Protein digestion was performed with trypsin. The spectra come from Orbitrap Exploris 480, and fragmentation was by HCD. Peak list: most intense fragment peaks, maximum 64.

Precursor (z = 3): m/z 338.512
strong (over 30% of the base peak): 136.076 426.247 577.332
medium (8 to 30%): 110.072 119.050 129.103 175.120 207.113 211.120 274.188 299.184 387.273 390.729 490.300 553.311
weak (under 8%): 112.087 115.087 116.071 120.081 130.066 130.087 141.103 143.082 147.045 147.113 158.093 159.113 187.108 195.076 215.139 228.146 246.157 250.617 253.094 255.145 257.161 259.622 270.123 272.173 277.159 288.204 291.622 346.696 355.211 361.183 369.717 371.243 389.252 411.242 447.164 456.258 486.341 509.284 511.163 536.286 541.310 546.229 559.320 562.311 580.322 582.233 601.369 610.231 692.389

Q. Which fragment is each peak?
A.
m/z 175.120: y1
m/z 274.188: y2
m/z 387.273: y3
m/z 486.341: y4
m/z 601.369: y5
m/z 369.717: y6^2
m/z 158.093: y1-NH3
m/z 257.161: y2-NH3
m/z 511.163: b4-NH3
m/z 610.231: b5-NH3
m/z 110.072: H immonium
m/z 112.087: R-NH3 immonium

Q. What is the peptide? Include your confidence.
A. QM[Oxidation]HDVIVR - 99%